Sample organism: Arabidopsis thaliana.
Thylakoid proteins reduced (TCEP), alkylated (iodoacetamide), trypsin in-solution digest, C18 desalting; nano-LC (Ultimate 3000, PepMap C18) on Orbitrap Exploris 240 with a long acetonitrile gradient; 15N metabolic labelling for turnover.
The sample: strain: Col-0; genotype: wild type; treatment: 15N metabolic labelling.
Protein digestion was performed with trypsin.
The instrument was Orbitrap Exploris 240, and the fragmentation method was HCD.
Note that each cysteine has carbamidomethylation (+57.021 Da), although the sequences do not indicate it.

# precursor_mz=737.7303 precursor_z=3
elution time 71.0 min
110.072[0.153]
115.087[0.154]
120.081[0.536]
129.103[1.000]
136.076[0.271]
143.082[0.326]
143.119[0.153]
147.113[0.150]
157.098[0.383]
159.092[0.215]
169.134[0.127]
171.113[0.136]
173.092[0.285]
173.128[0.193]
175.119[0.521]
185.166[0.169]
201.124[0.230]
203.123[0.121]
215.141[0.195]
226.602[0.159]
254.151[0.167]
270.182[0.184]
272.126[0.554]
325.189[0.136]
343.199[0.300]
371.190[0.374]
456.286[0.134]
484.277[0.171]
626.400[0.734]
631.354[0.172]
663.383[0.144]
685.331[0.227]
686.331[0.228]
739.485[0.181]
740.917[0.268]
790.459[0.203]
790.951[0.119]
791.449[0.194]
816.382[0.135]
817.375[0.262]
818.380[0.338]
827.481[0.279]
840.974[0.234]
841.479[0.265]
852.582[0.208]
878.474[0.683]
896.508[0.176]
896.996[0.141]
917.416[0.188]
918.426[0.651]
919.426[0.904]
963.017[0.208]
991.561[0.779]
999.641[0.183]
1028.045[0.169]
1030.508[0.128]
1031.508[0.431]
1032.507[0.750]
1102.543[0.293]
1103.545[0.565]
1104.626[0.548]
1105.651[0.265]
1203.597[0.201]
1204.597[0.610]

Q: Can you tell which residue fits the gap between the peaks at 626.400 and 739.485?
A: The two peaks differ by 113.085; this matches leucine or isoleucine (L/I), residue mass 113.084.

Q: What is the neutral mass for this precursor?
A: It is 2210.169 Da, since (m/z − 1.00728) × 3 gives that value.

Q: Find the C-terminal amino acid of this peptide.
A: Arginine (R)

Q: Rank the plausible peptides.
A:
1. GVMDQTVGEGTHFLIPILQR (0.99)

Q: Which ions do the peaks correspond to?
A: immonium H at 110.072, immonium F at 120.081, a2 at 129.103, b2 at 157.098, y1 at 175.119, y5 at 626.400, y6 at 739.485, y13^2 at 740.917, y14^2 at 790.459, y15^2 at 840.974, y15^2 13C at 841.479, y7 at 852.582, y16-NH3^2 at 896.508, b9 at 917.416, y8 at 999.641, y18^2 at 1028.045

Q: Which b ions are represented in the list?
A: b2 and b9.

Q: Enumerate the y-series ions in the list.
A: y1, y5, y6, y7, y8, y13, y14, y15 and y18.

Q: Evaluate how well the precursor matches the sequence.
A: Theory gives m/z 737.7245; the error is then +7.8 ppm.

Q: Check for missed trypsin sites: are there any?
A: No site was missed.